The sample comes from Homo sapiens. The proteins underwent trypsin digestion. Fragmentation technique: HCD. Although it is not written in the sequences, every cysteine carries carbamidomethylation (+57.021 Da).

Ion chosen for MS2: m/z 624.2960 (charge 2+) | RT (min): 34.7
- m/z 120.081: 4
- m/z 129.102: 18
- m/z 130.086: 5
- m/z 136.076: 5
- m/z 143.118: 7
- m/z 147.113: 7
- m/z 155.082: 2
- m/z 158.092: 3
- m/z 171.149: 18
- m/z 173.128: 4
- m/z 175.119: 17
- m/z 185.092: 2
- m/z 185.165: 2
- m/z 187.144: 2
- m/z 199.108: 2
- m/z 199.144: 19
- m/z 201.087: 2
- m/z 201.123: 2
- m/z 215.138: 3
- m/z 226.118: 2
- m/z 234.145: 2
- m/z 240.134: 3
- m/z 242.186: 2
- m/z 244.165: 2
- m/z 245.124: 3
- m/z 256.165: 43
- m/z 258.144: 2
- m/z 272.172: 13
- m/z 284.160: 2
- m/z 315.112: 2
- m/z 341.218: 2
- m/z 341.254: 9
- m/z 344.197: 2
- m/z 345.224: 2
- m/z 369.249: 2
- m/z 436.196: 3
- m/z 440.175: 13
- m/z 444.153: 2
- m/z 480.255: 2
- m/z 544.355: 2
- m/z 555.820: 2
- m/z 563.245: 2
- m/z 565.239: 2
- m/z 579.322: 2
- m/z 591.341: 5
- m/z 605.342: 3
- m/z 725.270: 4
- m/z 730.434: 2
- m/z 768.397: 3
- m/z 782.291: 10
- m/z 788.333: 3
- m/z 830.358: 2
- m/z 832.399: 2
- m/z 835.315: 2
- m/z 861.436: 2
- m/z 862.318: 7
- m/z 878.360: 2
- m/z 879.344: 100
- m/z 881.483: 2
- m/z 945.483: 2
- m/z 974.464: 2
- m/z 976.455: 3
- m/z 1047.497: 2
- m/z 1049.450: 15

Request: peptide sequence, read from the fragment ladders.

Taking the precursor at m/z 624.2960 with its charge of 2+, we get a neutral mass of 1246.577 Da.

Beginning at water plus a proton (19.018), read the y ions from the C-terminus:
y1 175.119: +156.101 = R
y3 436.196: +261.077 = a gap consistent with C(+57.02) + T, or M(+15.99) + N
y4 565.239: +129.043 = tentatively E
y5 725.270: +160.031 = C(+57.02)
y6 782.291: +57.021 = G
y7 879.344: +97.053 = P
y9 1049.450: +170.106 = a gap consistent with A + V, or G + L/I
Taking the last y ion from MH+ leaves 198.13 = tentatively V + V

Reading the b ions from the N-terminus, with a proton (1.007) as the start:
b2 199.144: +198.137 = tentatively V + V
b3 256.165: +57.021 = G
b4 369.249: +113.084 = L/I

Partial sequence: {198.137}GLPGC{129.043}{261.077}R. I and L are not distinguished.

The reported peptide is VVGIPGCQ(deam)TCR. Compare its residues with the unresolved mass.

198.137: VV, 198.137 by calculation
129.043: Q(deam), 129.043 by calculation
261.077: TC(cam), 261.078 by calculation
Whole peptide: calculated 1246.580 Da, measured 1246.577.

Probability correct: 0.99
Assigned peaks:
internal PG 155.082
y1-NH3 158.092
a2 171.149
y1 175.119
b2 199.144
b3 256.165
internal PGC 315.112
a4 341.254
b4 369.249
y3 436.196
y7++ 440.175
internal PGCQ(deam) 444.153
y4 565.239
y5 725.270
y6 782.291
y7-NH3 862.318
y7 879.344
y9 1049.450